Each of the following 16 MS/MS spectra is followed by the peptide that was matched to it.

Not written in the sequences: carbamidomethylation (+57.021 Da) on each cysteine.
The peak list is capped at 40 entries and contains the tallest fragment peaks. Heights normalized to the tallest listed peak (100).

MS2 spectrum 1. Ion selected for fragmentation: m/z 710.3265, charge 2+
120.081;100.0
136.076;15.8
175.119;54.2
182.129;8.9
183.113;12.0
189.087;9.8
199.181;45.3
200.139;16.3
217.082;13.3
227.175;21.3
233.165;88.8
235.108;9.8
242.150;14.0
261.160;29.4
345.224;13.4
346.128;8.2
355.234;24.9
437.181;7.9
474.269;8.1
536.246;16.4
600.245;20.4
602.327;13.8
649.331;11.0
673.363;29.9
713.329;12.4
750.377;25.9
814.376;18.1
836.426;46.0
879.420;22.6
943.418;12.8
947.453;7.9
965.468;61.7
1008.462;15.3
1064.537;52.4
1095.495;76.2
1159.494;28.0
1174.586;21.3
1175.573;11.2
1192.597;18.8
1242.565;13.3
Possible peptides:
  IFSEETLYM[Oxidation]DR, 0.99
Formula: C62H94N14O22S | Calculated monoisotopic mass: 1418.6388 Da | Matched intensity: 64% | Bonds covered: 7 of 10 | Neutral mass: 1418.638 Da
Interpreted peaks: {"120.08": "imm F", "136.08": "imm Y", "175.12": "y1", "189.09": "SE-CO internal", "217.08": "SE internal", "233.17": "a2", "235.11": "FS internal", "261.16": "b2", "437.18": "y3", "536.25": "y4-CH4SO", "600.25": "y4", "649.33": "y5-CH4SO", "713.33": "y5", "750.38": "y6-CH4SO", "814.38": "y6", "879.42": "y7-CH4SO", "943.42": "y7", "965.47": "b8-H2O", "1008.46": "y8-CH4SO", "1095.50": "y9-CH4SO", "1159.49": "y9", "1242.57": "y10-CH4SO"}

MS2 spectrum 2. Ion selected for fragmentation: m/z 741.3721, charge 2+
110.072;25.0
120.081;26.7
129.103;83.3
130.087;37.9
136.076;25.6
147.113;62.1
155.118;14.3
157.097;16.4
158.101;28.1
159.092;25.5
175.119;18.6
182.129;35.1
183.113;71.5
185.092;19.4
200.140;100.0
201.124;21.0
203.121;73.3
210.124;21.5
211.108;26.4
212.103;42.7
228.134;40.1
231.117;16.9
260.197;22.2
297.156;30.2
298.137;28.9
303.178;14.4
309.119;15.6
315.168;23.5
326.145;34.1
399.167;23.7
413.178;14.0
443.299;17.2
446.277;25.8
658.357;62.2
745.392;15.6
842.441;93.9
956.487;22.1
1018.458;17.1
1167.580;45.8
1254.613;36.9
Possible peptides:
  QVSPNNPSPDWLK, 0.99
Formula: C66H100N18O21 | Calculated monoisotopic mass: 1480.7310 Da | Matched intensity: 71% | Bonds covered: 9 of 12 | Neutral mass: 1480.730 Da
Interpreted peaks: {"129.10": "y1-H2O", "130.09": "y1-NH3", "147.11": "y1", "157.10": "SP-CO internal", "159.09": "imm W", "185.09": "SP internal", "200.14": "a2", "210.12": "b2-H2O", "211.11": "b2-NH3", "212.10": "PN internal", "228.13": "b2", "260.20": "y2", "297.16": "b3-H2O", "298.14": "b3-NH3", "315.17": "b3", "326.15": "PNN internal", "399.17": "PDW internal", "413.18": "SPNN internal", "446.28": "y3", "658.36": "y5", "745.39": "y6", "842.44": "y7", "956.49": "y8", "1018.46": "b10-H2O", "1167.58": "y10", "1254.61": "y11"}

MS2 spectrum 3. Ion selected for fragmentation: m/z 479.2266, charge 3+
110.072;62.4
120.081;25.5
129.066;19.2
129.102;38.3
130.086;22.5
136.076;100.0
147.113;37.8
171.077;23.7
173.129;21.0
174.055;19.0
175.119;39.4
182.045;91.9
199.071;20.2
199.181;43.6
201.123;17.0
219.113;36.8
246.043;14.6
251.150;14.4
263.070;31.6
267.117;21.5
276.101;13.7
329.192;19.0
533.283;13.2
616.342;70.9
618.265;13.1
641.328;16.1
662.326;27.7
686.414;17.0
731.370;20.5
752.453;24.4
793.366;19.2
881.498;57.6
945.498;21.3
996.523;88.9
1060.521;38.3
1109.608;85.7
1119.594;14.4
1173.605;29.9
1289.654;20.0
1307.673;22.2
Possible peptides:
  DM[Oxidation]IDEALM[Oxidation]RPGR, 0.90
Formula: C57H98N18O21S2 | Calculated monoisotopic mass: 1434.6595 Da | Matched intensity: 34% | Bonds covered: 5 of 11 | Neutral mass: 1434.658 Da
Interpreted peaks: {"175.12": "y1", "199.07": "b2-CH4SO", "263.07": "b2", "329.19": "y3", "752.45": "y7-CH4SO", "881.50": "y8-CH4SO", "945.50": "y8", "996.52": "y9-CH4SO", "1060.52": "y9", "1109.61": "y10-CH4SO", "1173.61": "y10"}

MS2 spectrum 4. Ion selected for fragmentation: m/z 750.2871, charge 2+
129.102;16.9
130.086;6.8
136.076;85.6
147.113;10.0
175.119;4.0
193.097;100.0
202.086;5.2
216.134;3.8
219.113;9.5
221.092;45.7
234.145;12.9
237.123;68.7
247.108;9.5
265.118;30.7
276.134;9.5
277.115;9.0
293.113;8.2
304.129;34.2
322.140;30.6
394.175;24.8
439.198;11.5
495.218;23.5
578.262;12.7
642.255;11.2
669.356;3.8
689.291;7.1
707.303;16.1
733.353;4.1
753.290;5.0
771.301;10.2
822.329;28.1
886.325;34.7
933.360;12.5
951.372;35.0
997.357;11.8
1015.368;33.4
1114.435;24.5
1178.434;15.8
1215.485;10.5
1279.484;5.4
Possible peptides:
  GYTYEDEM[Oxidation]TCSK, 0.99
Formula: C61H90N14O26S2 | Calculated monoisotopic mass: 1498.5592 Da | Matched intensity: 91% | Bonds covered: 10 of 11 | Neutral mass: 1498.560 Da
Interpreted peaks: {"129.10": "y1-H2O", "130.09": "y1-NH3", "136.08": "imm Y", "147.11": "y1", "193.10": "a2", "216.13": "y2-H2O", "221.09": "b2", "234.15": "y2", "237.12": "YT-CO internal", "247.11": "YT-H2O internal", "265.12": "YT internal", "293.11": "YE internal", "304.13": "b3-H2O", "322.14": "b3", "394.18": "y3", "495.22": "y4", "578.26": "y5-CH4SO", "642.26": "y5", "707.30": "y6-CH4SO", "753.29": "y6-H2O", "771.30": "y6", "822.33": "y7-CH4SO", "886.33": "y7", "951.37": "y8-CH4SO", "997.36": "y8-H2O", "1015.37": "y8", "1114.44": "y9-CH4SO", "1178.43": "y9", "1215.49": "y10-CH4SO", "1279.48": "y10"}

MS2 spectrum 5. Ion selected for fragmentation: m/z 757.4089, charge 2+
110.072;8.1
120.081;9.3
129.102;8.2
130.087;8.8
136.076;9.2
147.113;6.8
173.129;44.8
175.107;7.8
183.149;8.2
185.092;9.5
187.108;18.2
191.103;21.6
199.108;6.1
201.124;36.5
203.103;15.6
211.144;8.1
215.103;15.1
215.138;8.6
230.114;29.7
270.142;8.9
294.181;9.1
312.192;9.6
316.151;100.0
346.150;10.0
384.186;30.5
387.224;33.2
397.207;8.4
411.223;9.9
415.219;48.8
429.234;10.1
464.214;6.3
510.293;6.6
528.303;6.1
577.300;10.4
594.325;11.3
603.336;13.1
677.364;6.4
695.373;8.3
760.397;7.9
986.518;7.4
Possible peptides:
  TVDVIPTANPLTTTA, 0.90
Formula: C66H112N16O24 | Calculated monoisotopic mass: 1512.8035 Da | Matched intensity: 75% | Bonds covered: 6 of 14 | Neutral mass: 1512.803 Da
Interpreted peaks: {"173.13": "a2", "175.11": "TT-CO internal", "183.15": "IP-CO internal", "185.09": "TT-H2O internal", "187.11": "VD-CO internal", "191.10": "y2", "199.11": "PT internal", "201.12": "b2", "203.10": "TT internal", "211.14": "IP internal", "215.10": "VD internal", "215.14": "LT internal", "294.18": "IPT-H2O internal", "312.19": "IPT internal", "316.15": "b3", "384.19": "PTAN internal", "387.22": "a4", "397.21": "b4-H2O", "415.22": "b4", "510.29": "b5-H2O", "528.30": "b5", "594.33": "PTANPL internal", "603.34": "y6", "986.52": "y10"}

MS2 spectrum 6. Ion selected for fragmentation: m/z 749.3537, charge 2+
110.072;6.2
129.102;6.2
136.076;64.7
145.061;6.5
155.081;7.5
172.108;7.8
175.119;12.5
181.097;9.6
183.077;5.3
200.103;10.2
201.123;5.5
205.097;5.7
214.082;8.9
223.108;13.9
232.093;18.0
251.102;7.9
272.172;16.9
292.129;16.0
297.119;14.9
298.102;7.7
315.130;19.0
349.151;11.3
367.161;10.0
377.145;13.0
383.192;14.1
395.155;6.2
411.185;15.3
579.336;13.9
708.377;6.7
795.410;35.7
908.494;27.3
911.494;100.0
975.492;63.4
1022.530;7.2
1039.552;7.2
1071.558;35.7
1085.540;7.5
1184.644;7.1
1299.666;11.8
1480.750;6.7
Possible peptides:
  SGSYQPSNELM[Oxidation]LR, 0.90
Formula: C62H100N18O23S | Calculated monoisotopic mass: 1496.6929 Da | Matched intensity: 47% | Bonds covered: 5 of 12 | Neutral mass: 1496.693 Da
Interpreted peaks: {"136.08": "imm Y", "145.06": "b2", "175.12": "y1", "214.08": "b3-H2O", "232.09": "b3", "367.16": "a4", "377.15": "b4-H2O", "395.16": "b4", "911.49": "y8-CH4SO", "975.49": "y8", "1039.55": "y9-CH4SO", "1085.54": "y9-H2O"}

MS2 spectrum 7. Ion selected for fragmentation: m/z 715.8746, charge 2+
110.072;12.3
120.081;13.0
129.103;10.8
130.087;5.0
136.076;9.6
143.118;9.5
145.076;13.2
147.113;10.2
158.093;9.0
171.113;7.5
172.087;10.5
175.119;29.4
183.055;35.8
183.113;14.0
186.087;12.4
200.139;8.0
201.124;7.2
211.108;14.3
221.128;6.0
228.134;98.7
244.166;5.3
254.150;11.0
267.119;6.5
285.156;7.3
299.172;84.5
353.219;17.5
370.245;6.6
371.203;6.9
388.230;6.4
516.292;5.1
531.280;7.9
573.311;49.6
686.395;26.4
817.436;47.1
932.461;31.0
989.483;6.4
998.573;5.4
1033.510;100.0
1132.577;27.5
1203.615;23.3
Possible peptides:
  LNAVTDMIGQNVR, 0.99
Formula: C59H103N19O20S | Calculated monoisotopic mass: 1429.7347 Da | Matched intensity: 76% | Bonds covered: 10 of 12 | Neutral mass: 1429.735 Da
Interpreted peaks: {"143.12": "AV-CO internal", "158.09": "y1-NH3", "171.11": "AV internal", "175.12": "y1", "183.11": "VT-H2O internal", "186.09": "NA internal", "200.14": "a2", "201.12": "VT internal", "211.11": "b2-NH3", "228.13": "b2", "285.16": "NAV internal", "299.17": "b3", "371.20": "y3-NH3", "388.23": "y3", "516.29": "y4", "573.31": "y5", "686.40": "y6", "817.44": "y7", "932.46": "y8", "1033.51": "y9", "1132.58": "y10", "1203.62": "y11"}

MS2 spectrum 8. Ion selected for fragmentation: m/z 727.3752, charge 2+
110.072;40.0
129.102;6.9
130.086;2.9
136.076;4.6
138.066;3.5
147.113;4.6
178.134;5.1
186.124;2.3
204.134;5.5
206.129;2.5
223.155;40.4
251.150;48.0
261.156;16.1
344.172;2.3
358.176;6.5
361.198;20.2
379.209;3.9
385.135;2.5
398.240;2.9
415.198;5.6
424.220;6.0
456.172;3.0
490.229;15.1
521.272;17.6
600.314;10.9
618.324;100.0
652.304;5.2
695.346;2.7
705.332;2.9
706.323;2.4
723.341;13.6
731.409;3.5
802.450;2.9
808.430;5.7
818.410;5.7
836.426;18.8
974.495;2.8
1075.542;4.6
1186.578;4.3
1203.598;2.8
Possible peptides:
  HLQTGDALPPYGGK, 0.99
Formula: C65H100N18O20 | Calculated monoisotopic mass: 1452.7361 Da | Matched intensity: 89% | Bonds covered: 11 of 13 | Neutral mass: 1452.736 Da
Interpreted peaks: {"110.07": "imm H", "129.10": "y1-H2O", "130.09": "y1-NH3", "136.08": "imm Y", "147.11": "y1", "186.12": "y2-H2O", "204.13": "y2", "223.16": "a2", "251.15": "b2", "261.16": "y3", "358.18": "PPY internal", "361.20": "b3-H2O", "379.21": "b3", "415.20": "PPYG internal", "424.22": "y4", "521.27": "y5", "618.32": "y6", "652.30": "b6", "695.35": "a7", "705.33": "b7-H2O", "723.34": "b7", "731.41": "y7", "802.45": "y8", "808.43": "a8", "818.41": "b8-H2O", "836.43": "b8", "974.50": "y10", "1075.54": "y11", "1186.58": "y12-NH3", "1203.60": "y12"}

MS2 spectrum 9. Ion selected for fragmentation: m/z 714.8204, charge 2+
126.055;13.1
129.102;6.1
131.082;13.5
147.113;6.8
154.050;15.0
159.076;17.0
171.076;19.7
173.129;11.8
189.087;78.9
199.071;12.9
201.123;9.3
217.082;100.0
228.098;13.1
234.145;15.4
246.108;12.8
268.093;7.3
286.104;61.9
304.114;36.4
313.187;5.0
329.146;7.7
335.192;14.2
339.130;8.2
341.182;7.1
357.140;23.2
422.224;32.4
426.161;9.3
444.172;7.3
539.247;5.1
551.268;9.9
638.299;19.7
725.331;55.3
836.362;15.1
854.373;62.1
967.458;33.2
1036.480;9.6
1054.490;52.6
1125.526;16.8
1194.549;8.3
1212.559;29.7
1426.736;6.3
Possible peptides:
  SESASLESSESTSK, 0.99
Formula: C55H93N15O29 | Calculated monoisotopic mass: 1427.6264 Da | Matched intensity: 88% | Bonds covered: 12 of 13 | Neutral mass: 1427.626 Da
Interpreted peaks: {"129.10": "y1-H2O", "131.08": "SA-CO internal", "147.11": "y1", "159.08": "SA internal", "173.13": "SL-CO internal", "189.09": "a2", "199.07": "b2-H2O", "201.12": "SL internal", "217.08": "b2", "228.10": "SAS-H2O internal", "234.15": "y2", "246.11": "SAS internal", "286.10": "b3-H2O", "304.11": "b3", "335.19": "y3", "357.14": "b4-H2O", "422.22": "y4", "444.17": "b5-H2O", "551.27": "y5", "638.30": "y6", "725.33": "y7", "836.36": "y8-H2O", "854.37": "y8", "967.46": "y9", "1036.48": "y10-H2O", "1054.49": "y10", "1125.53": "y11", "1194.55": "y12-H2O", "1212.56": "y12"}

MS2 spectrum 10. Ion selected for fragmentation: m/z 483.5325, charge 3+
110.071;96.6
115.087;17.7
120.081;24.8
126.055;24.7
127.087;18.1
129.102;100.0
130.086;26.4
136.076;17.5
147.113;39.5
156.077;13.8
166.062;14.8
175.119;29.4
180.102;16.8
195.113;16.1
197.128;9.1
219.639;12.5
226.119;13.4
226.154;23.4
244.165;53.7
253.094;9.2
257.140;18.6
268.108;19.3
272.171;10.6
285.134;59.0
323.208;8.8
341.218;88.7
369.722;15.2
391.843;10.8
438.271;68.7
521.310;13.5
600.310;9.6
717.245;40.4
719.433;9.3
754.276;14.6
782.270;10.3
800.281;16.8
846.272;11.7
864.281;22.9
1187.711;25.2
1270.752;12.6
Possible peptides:
  FHDDSDM[Oxidation]M[Oxidation]PPPK, 0.99
Formula: C61H89N15O22S2 | Calculated monoisotopic mass: 1447.5748 Da | Matched intensity: 71% | Bonds covered: 7 of 11 | Neutral mass: 1447.576 Da
Interpreted peaks: {"110.07": "imm H", "120.08": "imm F", "129.10": "y1-H2O", "130.09": "y1-NH3", "147.11": "y1", "195.11": "PP internal", "219.64": "y4++", "226.15": "y2-H2O", "244.17": "y2", "253.09": "HD internal", "257.14": "a2", "285.13": "b2", "323.21": "y3-H2O", "341.22": "y3", "438.27": "y4", "521.31": "y5-CH4SO", "717.25": "b6", "800.28": "b7-CH4SO", "846.27": "b7-H2O", "864.28": "b7"}

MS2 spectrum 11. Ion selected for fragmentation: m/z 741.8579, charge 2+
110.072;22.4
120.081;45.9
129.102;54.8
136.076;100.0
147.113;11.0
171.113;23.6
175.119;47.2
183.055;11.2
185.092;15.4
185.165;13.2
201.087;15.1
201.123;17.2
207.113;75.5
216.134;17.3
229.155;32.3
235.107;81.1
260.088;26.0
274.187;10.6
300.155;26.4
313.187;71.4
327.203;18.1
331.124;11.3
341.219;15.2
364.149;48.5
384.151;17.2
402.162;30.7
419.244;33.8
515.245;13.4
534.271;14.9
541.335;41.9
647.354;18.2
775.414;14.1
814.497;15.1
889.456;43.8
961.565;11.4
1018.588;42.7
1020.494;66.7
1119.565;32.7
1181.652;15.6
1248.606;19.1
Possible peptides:
  YAEVMNQLDMLR, 0.99
Formula: C63H103N17O20S2 | Calculated monoisotopic mass: 1481.7007 Da | Matched intensity: 51% | Bonds covered: 9 of 11 | Neutral mass: 1481.701 Da
Interpreted peaks: {"136.08": "imm Y", "175.12": "y1", "201.09": "AE internal", "207.11": "a2", "235.11": "b2", "300.16": "AEV internal", "364.15": "b3", "419.24": "y3", "534.27": "y4", "647.35": "y5", "775.41": "y6", "889.46": "y7", "1020.49": "y8", "1119.57": "y9", "1248.61": "y10"}

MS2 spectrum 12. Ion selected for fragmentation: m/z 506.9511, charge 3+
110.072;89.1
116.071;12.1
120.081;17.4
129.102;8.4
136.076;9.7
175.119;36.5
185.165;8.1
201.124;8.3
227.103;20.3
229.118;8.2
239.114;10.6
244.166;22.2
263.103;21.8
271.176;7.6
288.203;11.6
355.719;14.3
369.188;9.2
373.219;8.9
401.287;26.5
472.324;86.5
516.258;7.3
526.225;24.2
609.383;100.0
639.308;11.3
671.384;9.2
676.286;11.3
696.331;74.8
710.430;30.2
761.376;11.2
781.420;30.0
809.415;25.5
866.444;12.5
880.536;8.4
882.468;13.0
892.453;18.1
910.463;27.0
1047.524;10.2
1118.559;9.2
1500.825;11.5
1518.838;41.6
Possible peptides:
  [Gln->pyro-Glu]-QREELGITHALIR, 0.99
Formula: C66H111N21O20 | Calculated monoisotopic mass: 1517.8314 Da | Matched intensity: 77% | Bonds covered: 9 of 12 | Neutral mass: 1517.831 Da
Interpreted peaks: {"110.07": "imm H", "175.12": "y1", "239.11": "TH internal", "271.18": "y2-NH3", "288.20": "y2", "355.72": "y6++", "369.19": "a3", "401.29": "y3", "472.32": "y4", "526.23": "b4", "609.38": "y5", "639.31": "b5", "696.33": "b6", "710.43": "y6", "781.42": "a7", "809.42": "b7", "880.54": "y8", "882.47": "a8", "892.45": "b8-H2O", "910.46": "b8", "1047.52": "b9", "1118.56": "b10", "1518.84": "parent"}

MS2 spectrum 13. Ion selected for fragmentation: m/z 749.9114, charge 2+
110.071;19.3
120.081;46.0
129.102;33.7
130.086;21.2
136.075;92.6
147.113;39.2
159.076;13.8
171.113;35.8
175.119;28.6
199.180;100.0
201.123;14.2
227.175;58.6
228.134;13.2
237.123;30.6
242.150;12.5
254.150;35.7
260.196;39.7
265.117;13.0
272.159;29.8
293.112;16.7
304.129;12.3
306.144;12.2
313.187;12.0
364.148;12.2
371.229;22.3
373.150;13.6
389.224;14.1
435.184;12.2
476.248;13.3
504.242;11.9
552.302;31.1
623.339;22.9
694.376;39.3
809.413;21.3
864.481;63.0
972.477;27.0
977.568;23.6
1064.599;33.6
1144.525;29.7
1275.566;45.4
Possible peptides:
  IGTYSLGIAAYELK, 0.99
Formula: C70H111N15O21 | Calculated monoisotopic mass: 1497.8079 Da | Matched intensity: 62% | Bonds covered: 10 of 13 | Neutral mass: 1497.808 Da
Interpreted peaks: {"129.10": "y1-H2O", "130.09": "y1-NH3", "136.08": "imm Y", "147.11": "y1", "159.08": "GT internal", "171.11": "b2", "201.12": "SL internal", "237.12": "TY-CO internal", "242.15": "GIA internal", "254.15": "b3-H2O", "260.20": "y2", "265.12": "TY internal", "272.16": "b3", "293.11": "YE internal", "306.14": "AAY internal", "313.19": "GIAA internal", "364.15": "AYE internal", "371.23": "y3-H2O", "435.18": "AAYE internal", "504.24": "b5-H2O", "552.30": "y4", "623.34": "y5", "694.38": "y6", "864.48": "y8", "977.57": "y9", "1064.60": "y10"}

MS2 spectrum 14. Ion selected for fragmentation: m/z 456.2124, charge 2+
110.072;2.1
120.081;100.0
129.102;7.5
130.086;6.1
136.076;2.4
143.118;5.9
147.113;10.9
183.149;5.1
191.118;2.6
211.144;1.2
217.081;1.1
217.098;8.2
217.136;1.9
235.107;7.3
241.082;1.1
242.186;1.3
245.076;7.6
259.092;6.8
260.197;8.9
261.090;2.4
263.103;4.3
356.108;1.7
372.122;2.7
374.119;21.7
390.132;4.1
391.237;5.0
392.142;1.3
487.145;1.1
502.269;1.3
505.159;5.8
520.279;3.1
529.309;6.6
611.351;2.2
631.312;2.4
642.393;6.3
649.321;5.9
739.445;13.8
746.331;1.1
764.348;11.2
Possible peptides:
  FDEEMIK, 0.99
Formula: C40H62N8O14S | Calculated monoisotopic mass: 910.4106 Da | Matched intensity: 80% | Bonds covered: 6 of 6 | Neutral mass: 910.410 Da
Interpreted peaks: {"120.08": "imm F", "129.10": "y1-H2O", "130.09": "y1-NH3", "147.11": "y1", "217.08": "DE-CO internal", "235.11": "a2", "241.08": "EE-H2O internal", "242.19": "y2-H2O", "245.08": "DE internal", "259.09": "EE internal", "260.20": "y2", "261.09": "EM internal", "263.10": "b2", "356.11": "DEE-H2O internal", "372.12": "EEM-H2O internal", "374.12": "DEE internal", "390.13": "EEM internal", "391.24": "y3", "392.14": "b3", "502.27": "y4-H2O", "505.16": "DEEM internal", "520.28": "y4", "631.31": "y5-H2O", "649.32": "y5", "746.33": "y6-H2O", "764.35": "y6"}

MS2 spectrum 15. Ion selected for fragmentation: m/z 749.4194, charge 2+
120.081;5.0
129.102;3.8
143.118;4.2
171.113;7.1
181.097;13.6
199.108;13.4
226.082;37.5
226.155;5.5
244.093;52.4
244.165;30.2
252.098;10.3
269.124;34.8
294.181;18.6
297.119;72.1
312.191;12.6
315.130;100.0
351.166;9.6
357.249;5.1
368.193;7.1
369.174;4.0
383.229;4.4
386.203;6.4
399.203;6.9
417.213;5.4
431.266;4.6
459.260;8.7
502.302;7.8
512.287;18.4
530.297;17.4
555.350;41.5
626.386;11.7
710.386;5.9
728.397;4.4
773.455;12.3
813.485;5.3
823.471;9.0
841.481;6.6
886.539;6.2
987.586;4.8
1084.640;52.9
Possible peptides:
  ENAVPTIFAPTLPK, 0.99
Formula: C70H112N16O20 | Calculated monoisotopic mass: 1496.8239 Da | Matched intensity: 79% | Bonds covered: 10 of 13 | Neutral mass: 1496.824 Da
Interpreted peaks: {"120.08": "imm F", "129.10": "y1-H2O", "143.12": "AV-CO internal", "171.11": "AV internal", "181.10": "PT-H2O internal", "199.11": "PT internal", "226.08": "b2-H2O", "226.16": "y2-H2O", "244.09": "b2", "244.17": "y2", "294.18": "PTI-H2O internal", "297.12": "b3-H2O", "312.19": "PTI internal", "315.13": "b3", "357.25": "y3", "383.23": "APTL internal", "417.21": "FAPT internal", "459.26": "PTIF internal", "530.30": "PTIFA internal", "555.35": "y5", "626.39": "y6", "773.46": "y7", "886.54": "y8", "987.59": "y9", "1084.64": "y10"}

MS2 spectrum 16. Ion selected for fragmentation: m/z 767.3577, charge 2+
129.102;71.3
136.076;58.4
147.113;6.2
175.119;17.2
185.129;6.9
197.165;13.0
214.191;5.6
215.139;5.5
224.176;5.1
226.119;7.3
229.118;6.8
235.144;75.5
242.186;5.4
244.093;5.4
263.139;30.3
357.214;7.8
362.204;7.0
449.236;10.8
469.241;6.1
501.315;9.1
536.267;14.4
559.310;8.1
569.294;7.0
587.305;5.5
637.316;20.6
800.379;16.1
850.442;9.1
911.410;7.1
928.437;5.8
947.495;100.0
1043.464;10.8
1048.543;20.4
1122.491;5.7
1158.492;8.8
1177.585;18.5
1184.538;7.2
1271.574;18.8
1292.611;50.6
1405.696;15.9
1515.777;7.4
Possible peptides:
  YVLDDQYTSSGGTK, 0.99
Formula: C66H100N16O26 | Calculated monoisotopic mass: 1532.6995 Da | Matched intensity: 52% | Bonds covered: 10 of 13 | Neutral mass: 1532.701 Da
Interpreted peaks: {"129.10": "y1-H2O", "136.08": "imm Y", "147.11": "y1", "229.12": "LD internal", "235.14": "a2", "244.09": "DQ internal", "263.14": "b2", "362.20": "y4", "449.24": "y5", "536.27": "y6", "637.32": "y7", "800.38": "y8", "911.41": "y9-NH3", "928.44": "y9", "1043.46": "y10", "1158.49": "y11", "1271.57": "y12"}

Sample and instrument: Species in the dataset: Spodoptera frugiperda and Trichoplusia ni. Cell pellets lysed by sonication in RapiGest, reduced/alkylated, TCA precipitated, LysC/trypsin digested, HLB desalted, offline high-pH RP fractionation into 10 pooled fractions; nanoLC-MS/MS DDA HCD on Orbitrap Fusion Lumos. The protein sample was treated with trypsin for digestion. Charge deconvolution was applied to those fragments whose charge was readable.